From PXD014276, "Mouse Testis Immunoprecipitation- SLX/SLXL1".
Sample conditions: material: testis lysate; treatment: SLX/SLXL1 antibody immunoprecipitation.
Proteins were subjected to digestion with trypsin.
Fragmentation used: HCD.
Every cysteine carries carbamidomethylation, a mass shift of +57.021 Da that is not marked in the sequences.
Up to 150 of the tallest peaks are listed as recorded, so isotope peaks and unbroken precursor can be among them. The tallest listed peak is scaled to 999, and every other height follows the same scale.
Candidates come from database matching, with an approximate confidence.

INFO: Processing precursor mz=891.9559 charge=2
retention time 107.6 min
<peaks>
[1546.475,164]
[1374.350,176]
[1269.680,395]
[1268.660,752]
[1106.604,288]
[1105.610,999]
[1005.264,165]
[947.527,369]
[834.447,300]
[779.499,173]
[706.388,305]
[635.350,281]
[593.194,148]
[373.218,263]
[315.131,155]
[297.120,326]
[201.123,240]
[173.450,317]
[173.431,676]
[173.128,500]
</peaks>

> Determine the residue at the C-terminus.
Arginine, written R.

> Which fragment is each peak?
373.218 y3 +TPR
635.350 y5 +YV
706.388 y6 +A
834.447 y7 +Q
947.527 y8 +L
1268.660 y11 +YGT
201.123 b2 +SI
173.128 a2
297.120 int EGQ-H2O
315.131 int EGQ

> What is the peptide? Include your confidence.
SIEGQYGTLQAYVTPR, 99%

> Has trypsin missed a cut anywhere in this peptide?
None.

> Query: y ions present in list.
y3, y5, y6, y7, y8 and y11.